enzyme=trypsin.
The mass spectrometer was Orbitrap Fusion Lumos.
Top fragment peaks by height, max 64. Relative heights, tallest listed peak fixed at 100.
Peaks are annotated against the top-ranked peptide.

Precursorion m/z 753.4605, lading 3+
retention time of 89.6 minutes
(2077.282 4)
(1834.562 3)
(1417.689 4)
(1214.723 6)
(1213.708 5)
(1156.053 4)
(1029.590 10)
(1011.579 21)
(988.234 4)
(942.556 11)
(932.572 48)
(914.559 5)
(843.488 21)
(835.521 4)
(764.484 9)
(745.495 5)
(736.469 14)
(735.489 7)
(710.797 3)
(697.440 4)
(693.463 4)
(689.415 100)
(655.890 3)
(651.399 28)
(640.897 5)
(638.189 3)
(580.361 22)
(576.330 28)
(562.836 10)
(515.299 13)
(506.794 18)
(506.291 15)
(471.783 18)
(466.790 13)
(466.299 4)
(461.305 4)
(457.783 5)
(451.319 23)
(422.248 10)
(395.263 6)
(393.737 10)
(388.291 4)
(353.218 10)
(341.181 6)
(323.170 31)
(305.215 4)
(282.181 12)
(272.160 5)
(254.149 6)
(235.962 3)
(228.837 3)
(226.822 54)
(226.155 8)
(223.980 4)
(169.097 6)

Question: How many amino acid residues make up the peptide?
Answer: Residues: 17.

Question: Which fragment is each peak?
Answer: y1 +K(+304.21) at 451.319, y2 +E at 580.361, y3 +A at 651.399, y4 +L at 764.484, y5 +A at 835.521, y6 +P at 932.572, y6 2+ at 466.790, b2 +(+304.21)-GV at 461.305, b3 +N(+0.98) at 576.330, b4 +L at 689.415, b6 +PG at 843.488, b7 +V at 942.556, b8 +S at 1029.590, b10 +IA at 1213.708, y6-H2O at 914.559, y6-H2O 2+ at 457.783, b8-H2O at 1011.579, internal-PA at 169.097, internal-PGV at 254.149, internal-SIA at 272.160, internal-ALP at 282.181, internal-PGVS at 341.181, internal-ALPA at 353.218, internal-IALP at 395.263, intact tag at 305.215

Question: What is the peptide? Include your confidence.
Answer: {"(+304.21)-GVN(+0.98)LPGVSIALPALAEK(+304.21)": "99%"}